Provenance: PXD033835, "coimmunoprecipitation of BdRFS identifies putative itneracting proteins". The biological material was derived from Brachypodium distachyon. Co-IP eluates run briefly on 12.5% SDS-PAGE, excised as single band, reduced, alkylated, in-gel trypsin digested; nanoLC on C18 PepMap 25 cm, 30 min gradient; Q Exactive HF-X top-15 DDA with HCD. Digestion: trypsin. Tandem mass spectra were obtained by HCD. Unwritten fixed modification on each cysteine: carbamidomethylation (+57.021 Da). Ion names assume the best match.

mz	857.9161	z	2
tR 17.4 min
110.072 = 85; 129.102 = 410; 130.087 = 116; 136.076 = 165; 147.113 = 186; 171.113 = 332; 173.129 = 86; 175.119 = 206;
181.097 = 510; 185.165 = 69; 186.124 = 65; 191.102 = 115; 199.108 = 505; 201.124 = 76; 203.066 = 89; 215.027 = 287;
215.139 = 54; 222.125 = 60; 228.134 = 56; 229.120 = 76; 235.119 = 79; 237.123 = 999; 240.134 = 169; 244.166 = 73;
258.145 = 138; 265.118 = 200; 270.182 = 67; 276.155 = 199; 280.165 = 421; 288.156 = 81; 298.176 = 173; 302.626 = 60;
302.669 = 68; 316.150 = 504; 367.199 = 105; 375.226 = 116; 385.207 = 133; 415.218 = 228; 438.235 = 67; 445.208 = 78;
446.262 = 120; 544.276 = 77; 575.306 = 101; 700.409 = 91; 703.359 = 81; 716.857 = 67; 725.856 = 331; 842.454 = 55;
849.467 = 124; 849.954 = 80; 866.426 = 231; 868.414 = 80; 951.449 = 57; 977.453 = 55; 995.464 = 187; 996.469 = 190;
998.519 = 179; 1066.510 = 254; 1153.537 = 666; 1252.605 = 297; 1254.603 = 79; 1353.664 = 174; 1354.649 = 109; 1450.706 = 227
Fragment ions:
129.102 y1-H2O
130.087 y1-NH3
136.076 immonium Y
147.113 y1
171.113 int. AV
173.129 int. TV-CO
181.097 int. PT-H2O
199.108 int. PT
201.124 int. TV
229.120 int. VE
237.123 a2
258.145 y2-H2O
265.118 b2
276.155 y2
280.165 int. PTV-H2O
288.156 int. TVS
298.176 int. PTV
375.226 y3
385.207 int. PTVS
445.208 b4-H2O
446.262 y4
544.276 b5-H2O
575.306 y5
703.359 y6
716.857 y13-H2O²⁺
725.856 y13²⁺
866.426 y7
977.453 y8-H2O
995.464 y8
996.469 y8 isotope
1066.510 y9
1153.537 y10
1252.605 y11
1353.664 y12
1450.706 y13
Match: TYPTVSAEYQEAVEK (0.99)
Elemental formula: C76H115N17O28 | Backbone bonds with an ion: 13 of 14 | Precursor neutral mass: 1713.818 Da | Order taken from the database: T1-Y2